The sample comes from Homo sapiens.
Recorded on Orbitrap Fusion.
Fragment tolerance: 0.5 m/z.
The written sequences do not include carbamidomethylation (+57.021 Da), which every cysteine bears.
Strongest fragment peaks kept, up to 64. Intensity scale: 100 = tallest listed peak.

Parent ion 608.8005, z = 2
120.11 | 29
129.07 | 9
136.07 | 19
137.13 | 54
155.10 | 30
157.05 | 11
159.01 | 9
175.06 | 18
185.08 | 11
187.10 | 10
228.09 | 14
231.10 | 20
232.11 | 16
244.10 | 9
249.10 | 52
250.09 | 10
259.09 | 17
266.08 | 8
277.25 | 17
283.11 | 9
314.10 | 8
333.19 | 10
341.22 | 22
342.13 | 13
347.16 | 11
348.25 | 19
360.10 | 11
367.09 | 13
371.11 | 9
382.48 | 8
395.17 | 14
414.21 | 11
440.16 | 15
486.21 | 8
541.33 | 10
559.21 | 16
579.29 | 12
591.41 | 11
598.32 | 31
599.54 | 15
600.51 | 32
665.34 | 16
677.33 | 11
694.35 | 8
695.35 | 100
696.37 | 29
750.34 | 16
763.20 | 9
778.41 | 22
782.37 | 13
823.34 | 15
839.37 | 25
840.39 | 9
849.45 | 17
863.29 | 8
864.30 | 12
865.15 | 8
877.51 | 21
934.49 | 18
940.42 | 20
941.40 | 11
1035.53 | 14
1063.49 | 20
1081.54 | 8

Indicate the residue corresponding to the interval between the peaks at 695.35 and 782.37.
Observed difference: 87.02. Matching residue: serine (S). Residue mass: 87.03.

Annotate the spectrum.
y1 (155.10); y4 (414.21); y6 (598.32); y7 (695.35); y7²⁺ (348.25); y8 (782.37); y9 (839.37); y10 (940.42); y1-H2O (137.13); y7-H2O (677.33); b2-H2O (259.09); b3-H2O (360.10); a2 (249.10); immonium F (120.11); y7+i (696.37); y9+i (840.39); y10+i (941.40)

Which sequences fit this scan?
1. EFTGSPPSSATK[Label:13C(6)15N(2)] - confident, 99%